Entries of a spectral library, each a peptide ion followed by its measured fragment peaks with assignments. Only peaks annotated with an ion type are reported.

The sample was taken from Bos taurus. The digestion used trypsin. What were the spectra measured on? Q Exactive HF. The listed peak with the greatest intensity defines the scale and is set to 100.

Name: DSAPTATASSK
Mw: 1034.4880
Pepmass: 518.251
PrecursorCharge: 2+
mz_array: [74.061,84.081,129.102,130.086,147.112,175.071,185.055,199.108,203.066,256.093,381.702,564.297,665.343,762.396]
intensity_array: [8,11,29,12,25,11,52,8,21,38,100,20,25,46]
annotation: ["T immonium","K-NH3 immonium","y1-H2O","y1-NH3","y1","a2","b2-H2O","int. PT","b2","b3-H2O","y8^2+","y6","y7","y8"]
Certainty: 0.99

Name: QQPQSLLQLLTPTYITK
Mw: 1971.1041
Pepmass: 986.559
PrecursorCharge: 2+
mz_array: [136.075,198.123,226.118,239.115,240.097,248.160,257.125,295.139,313.148,426.236,465.210,667.376,722.408,823.453,858.502,936.529,978.046,1049.615,1177.702,1290.762,1403.872,1490.890,1715.969]
intensity_array: [27,22,86,45,34,23,46,36,30,32,47,31,100,75,43,61,29,51,46,41,28,28,58]
annotation: ["Y immonium","int. QP-CO","int. QP","b2-H2O","b2-NH3","y2","b2","int. PQS-H2O","int. PQS","int. PQSL","b4-NH3","int. PQSLLQ","y6","y7","y15^2+","y8","precursor-NH3^2+","y9","y10","y11","y12","y13","y15"]
Certainty: 0.99